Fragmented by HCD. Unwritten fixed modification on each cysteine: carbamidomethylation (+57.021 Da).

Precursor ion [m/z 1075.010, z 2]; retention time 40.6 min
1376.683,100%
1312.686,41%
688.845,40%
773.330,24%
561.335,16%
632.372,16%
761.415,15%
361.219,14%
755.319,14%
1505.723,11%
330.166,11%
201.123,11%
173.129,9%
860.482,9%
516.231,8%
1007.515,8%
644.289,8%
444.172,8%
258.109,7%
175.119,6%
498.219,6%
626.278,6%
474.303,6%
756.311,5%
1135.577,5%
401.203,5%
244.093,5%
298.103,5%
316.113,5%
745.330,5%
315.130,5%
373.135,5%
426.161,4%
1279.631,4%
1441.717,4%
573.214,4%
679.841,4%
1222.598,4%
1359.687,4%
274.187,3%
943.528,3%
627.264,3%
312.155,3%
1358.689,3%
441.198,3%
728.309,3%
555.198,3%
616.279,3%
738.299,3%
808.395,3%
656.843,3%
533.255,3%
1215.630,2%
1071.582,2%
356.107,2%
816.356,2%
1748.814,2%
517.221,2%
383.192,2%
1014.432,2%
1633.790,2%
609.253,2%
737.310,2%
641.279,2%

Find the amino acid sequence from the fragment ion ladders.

The neutral mass calculated from the precursor m/z 1075.010 and charge 2+ is 2148.005 Da.

Here is the y series, read from the C-terminus and starting from water plus a proton (19.018):
y1 175.119: +156.101 = R
y2 274.187: +99.068 = V
y3 361.219: +87.032 = S
y4 474.303: +113.084 = L/I
y5 561.335: +87.032 = S
y6 632.372: +71.037 = A
y7 761.415: +129.043 = E
y8 860.482: +99.067 = V
y9 1007.515: +147.033 = M(+15.99)
y10 1135.577: +128.062 = Q
y11 1222.598: +87.021 = S
y12 1279.631: +57.033 = G
y13 1376.683: +97.052 = P
y14 1505.723: +129.040 = E
y15 1633.790: +128.067 = Q
y16 1748.814: +115.024 = D
Step from the final y ion to the whole peptide (MH+): 400.20 = unidentified residues

b ions read from the N-terminal end; the starting point is a proton (1.007):
b2 201.123: +200.116 = a gap that could be L/I + S, or T + V
b3 330.166: +129.043 = E
b4 401.203: +71.037 = A
b5 516.231: +115.028 = D
b6 644.289: +128.058 = Q
b7 773.330: +129.041 = E
b ion 1014.432: +241.102 = unidentified residues

Sequence with mass gaps: <200.116>EADQEPGSQM(ox)VEASLSVR. Any L could be I.

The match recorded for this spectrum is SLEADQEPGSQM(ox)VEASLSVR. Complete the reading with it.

SL accounts for the 200.116 gap (calc. 200.116).
The whole peptide comes to 2148.000 Da, against 2148.005 measured.

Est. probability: 99%
Explained peaks:
m/z 175.12: y1
m/z 274.19: y2
m/z 361.22: y3
m/z 474.30: y4
m/z 561.34: y5
m/z 632.37: y6
m/z 761.42: y7
m/z 860.48: y8
m/z 1007.52: y9
m/z 1135.58: y10
m/z 1222.60: y11
m/z 1279.63: y12
m/z 1376.68: y13
m/z 688.85: y13 2+
m/z 1505.72: y14
m/z 1633.79: y15
m/z 1748.81: y16
m/z 201.12: b2
m/z 330.17: b3
m/z 401.20: b4
m/z 516.23: b5
m/z 644.29: b6
m/z 773.33: b7
m/z 1014.43: b10
m/z 1071.58: y10-CH4SO
m/z 1215.63: y12-CH4SO
m/z 1312.69: y13-CH4SO
m/z 656.84: y13-CH4SO 2+
m/z 679.84: y13-H2O 2+
m/z 808.40: y15-H2O 2+
m/z 312.16: b3-H2O
m/z 383.19: b4-H2O
m/z 498.22: b5-H2O
m/z 626.28: b6-H2O
m/z 627.26: b6-NH3
m/z 755.32: b7-H2O
m/z 756.31: b7-NH3
m/z 173.13: a2
m/z 244.09: int. DQ
m/z 258.11: int. QE
m/z 298.10: int. EAD-H2O
m/z 315.13: int. ADQ
m/z 316.11: int. EAD
m/z 373.14: int. DQE
m/z 444.17: int. EADQ
m/z 616.28: int. PGSQM(ox)V